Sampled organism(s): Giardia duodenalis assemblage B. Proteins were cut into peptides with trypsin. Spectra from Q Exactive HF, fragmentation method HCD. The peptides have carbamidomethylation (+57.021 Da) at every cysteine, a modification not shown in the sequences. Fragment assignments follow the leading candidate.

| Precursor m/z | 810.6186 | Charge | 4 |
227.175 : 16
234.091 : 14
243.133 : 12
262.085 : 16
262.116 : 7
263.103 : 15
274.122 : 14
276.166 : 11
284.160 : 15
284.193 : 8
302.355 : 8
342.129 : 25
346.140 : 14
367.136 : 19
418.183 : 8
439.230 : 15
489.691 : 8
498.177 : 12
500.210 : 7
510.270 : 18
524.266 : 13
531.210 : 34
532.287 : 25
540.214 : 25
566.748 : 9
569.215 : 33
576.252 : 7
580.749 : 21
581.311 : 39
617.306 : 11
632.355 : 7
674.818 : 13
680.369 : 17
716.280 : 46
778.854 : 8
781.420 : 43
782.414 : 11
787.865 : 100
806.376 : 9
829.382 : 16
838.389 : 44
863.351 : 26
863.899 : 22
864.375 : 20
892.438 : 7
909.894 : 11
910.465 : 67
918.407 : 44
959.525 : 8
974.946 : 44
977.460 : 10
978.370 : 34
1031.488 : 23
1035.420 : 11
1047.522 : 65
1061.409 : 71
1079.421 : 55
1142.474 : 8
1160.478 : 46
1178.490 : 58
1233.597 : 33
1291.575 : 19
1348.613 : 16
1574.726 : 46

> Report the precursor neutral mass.
The m/z less the proton mass (1.00728), all multiplied by 4, is 3238.445 Da.

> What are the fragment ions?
{"y2+ +TR": 276.166, "y3+ +Y": 439.230, "y4+ +A": 510.270, "y5+ +A": 581.311, "y6+ +V": 680.369, "y7+ +T": 781.420, "y8+ +E": 910.465, "y9+ +H": 1047.522, "y9++": 524.266, "y10+ +W": 1233.597, "y10++": 617.306, "y11+ +D": 1348.613, "y11++": 674.818, "y13+ +PE": 1574.726, "y13++": 787.865, "y14++ +T": 838.389, "y15++ +C": 918.407, "y16++ +L": 974.946, "y17++ +I": 1031.488, "b3+ +NDH": 367.136, "b4+ +M": 498.177, "b5+ +A": 569.215, "b6+ +F": 716.280, "b7+ +F": 863.351, "b8+ +D": 978.370, "b8++": 489.691, "b9+ +T": 1079.421, "b9++": 540.214, "b10+ +V": 1178.490, "b11+ +I": 1291.575, "y13-H2O++": 778.854, "y14-H2O++": 829.382, "y15-NH3++": 909.894, "b9-H2O+": 1061.409, "b9-H2O++": 531.210, "b10-H2O+": 1160.478, "b10-H2O++": 580.749, "internal IL": 227.175, "internal CT-CO": 234.091, "internal CT": 262.085, "internal FD": 263.103, "internal LC": 274.122, "internal PED": 342.129}

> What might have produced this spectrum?
NDHMAFFDTVILCTPEDWHETVAAYTR (near certain, 99%)